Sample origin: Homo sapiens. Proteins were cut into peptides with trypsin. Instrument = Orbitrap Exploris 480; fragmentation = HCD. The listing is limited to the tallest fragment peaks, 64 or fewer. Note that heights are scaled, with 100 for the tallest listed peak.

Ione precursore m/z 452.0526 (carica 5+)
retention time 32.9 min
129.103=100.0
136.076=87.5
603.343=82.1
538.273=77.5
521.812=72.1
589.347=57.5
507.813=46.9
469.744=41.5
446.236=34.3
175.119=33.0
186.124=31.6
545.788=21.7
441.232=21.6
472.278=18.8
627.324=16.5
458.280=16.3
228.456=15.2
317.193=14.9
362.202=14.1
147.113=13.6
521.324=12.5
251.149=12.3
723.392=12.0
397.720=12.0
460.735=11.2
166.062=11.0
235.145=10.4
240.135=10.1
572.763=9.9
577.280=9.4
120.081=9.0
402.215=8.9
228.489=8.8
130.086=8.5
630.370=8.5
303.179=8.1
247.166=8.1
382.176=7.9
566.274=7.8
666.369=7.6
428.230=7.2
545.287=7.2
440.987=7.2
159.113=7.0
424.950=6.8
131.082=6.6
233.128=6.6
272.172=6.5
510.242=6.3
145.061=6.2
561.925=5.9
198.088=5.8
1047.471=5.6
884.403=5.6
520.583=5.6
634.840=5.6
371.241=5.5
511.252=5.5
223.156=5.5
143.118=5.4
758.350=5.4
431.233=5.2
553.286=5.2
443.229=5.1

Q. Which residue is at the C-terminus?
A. Arginine, R.

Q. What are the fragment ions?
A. immonium Y = 136.08, b10 2+ = 603.34, y4 = 538.27, b9 2+ = 521.81, y9 2+ = 469.74, y1 = 175.12, internal GK = 186.12, y8 2+ = 441.23, b8 2+ = 472.28, y6 2+ = 362.20, y6 = 723.39, y7 2+ = 397.72, y9-H2O 2+ = 460.74, y5 = 666.37, internal GS = 145.06

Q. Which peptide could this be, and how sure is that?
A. SYLRRPAVVYIGSAGKPHER
ID confidence: 99%

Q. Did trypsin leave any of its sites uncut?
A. Yes; the enzyme missed 1, after R4.

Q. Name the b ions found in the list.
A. b8, b9 and b10.

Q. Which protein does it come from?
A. Probable ATP-dependent RNA helicase DDX23 (DDX23, Q9BUQ8), residues 619 to 638.